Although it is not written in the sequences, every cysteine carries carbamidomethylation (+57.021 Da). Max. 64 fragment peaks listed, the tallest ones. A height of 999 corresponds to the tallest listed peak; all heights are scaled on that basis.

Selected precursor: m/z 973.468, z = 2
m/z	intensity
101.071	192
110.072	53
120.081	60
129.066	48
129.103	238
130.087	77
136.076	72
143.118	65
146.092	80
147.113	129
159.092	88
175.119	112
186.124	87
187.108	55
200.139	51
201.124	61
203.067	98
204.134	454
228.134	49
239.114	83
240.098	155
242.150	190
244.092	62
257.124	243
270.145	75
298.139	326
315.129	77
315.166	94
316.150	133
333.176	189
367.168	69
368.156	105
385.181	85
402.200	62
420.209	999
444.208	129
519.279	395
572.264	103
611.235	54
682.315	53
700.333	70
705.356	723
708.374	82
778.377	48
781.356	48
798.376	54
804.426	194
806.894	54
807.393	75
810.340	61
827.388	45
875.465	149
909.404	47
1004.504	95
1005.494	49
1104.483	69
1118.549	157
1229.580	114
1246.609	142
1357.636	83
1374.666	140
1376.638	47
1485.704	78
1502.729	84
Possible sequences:
  DSIQQQQNEAVWVSEGK - confident
Modified residues: none; Chemical formula: C82H128N24O31; Calculated mass: 1944.9177 Da; Matched intensity: 80%; Cleavages seen: 15 of 16; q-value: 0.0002; Protein: Tight junction protein 2 (Tjp2, Q9Z0U1); Neutral mass: 1944.921 Da
Fragment ions: 420.209 is y4, 705.356 is y6, 204.134 is y2, 519.279 is y5, 298.139 is b3-18, 257.124 is internal QQ, 129.103 is y1-18, 804.426 is y7, 101.071 is immonium Q, 242.150 is internal IQ, 333.176 is y3, 1118.549 is y10, 875.465 is y8, 1246.609 is y11, 1374.666 is y12, 316.150 is b3, 147.113 is y1, 444.208 is b4, 1229.580 is y11-17, 572.264 is b5, 203.067 is b2, 1004.504 is y9, 315.166 is y3-18, 159.092 is immonium W, 186.124 is y2-18, 385.181 is internal QQQ, 1502.729 is y13, 1357.636 is y12-17, 1485.704 is y13-17, 130.087 is y1-17, 315.129 is internal NEA, 807.393 is y14-18^2+ isotope, 700.333 is b6, 244.092 is internal NE, 402.200 is y4-18, 201.124 is internal SI, 187.108 is y2-17, 806.894 is y14-18^2+, 682.315 is b6-18

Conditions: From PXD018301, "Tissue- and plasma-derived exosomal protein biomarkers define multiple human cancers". Species listed for the study: Homo sapiens and Mus musculus. Conditions of this sample: strain: 4T1 (breast cancer cell line); material: exosomes from cell culture supernatant; extract: sequential ultracentrifugation, tryptic digest. The digesting enzyme was trypsin. Fragmentation method: HCD.